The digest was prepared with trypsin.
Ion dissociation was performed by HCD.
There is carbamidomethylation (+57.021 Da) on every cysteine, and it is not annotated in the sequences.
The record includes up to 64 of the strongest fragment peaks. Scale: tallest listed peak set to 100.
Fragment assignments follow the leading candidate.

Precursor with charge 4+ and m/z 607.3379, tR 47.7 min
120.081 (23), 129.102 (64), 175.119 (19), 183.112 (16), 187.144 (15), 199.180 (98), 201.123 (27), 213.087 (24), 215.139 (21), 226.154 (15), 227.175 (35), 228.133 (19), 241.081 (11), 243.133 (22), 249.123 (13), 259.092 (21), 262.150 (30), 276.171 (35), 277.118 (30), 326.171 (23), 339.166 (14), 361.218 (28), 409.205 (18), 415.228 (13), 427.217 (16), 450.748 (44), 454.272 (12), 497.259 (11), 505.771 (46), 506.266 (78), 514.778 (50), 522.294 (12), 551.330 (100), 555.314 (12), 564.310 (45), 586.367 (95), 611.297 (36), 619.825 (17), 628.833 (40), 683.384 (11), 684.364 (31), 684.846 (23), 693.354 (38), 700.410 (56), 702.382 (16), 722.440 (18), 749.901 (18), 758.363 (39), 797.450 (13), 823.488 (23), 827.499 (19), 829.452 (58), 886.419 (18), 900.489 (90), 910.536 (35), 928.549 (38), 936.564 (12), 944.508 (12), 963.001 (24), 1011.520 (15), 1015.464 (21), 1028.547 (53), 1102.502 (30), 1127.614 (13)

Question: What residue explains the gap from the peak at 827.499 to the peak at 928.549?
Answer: The residue mass of threonine (T) is 101.048, which matches the gap of 101.050.

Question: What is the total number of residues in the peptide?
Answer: Number of residues: 21.

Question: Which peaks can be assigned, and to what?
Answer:
y1+ +R 175.119
y2+ +S 262.150
y3+ +V 361.218
y5+ +PK 586.367
y6+ +N 700.410
y7+ +E 829.452
y7++ 415.228
y8+ +A 900.489
y8++ 450.748
y9+ +Q 1028.547
y9++ 514.778
y10+ +V 1127.614
y10++ 564.310
y11++ +E 628.833
y12++ +E 693.354
y13++ +L 749.901
y17++ 963.001
b2+ +LI 227.175
b7+ 827.499
b8+ +T 928.549
y6-NH3+ 683.384
y9-NH3+ 1011.520
y9-H2O++ 505.771
y9-NH3++ 506.266
y11-H2O++ 619.825
y12-NH3++ 684.846
b8-H2O+ 910.536
a2+ 199.180
internal LT-CO 187.144
internal PD 213.087
internal LT 215.139
internal KP 226.154
internal VQ 228.133
internal EE-H2O 241.081
internal LE 243.133
internal EE 259.092
internal FK 276.171
internal PDL 326.171
internal PDLT 427.217
immonium F 120.081

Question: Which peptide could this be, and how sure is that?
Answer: LIFKPDLTLEEVQAENPKVSR
Estimated probability: 99%

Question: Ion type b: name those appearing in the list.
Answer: b2, b7 and b8.

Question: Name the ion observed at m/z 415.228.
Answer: m/z 415.228 is identified as y7++, representing the last 7 residues (ENPKVSR), charge 2+.

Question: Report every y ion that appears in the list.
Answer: y1, y2, y3, y5, y6, y7, y8, y9, y10, y11, y12, y13 and y17.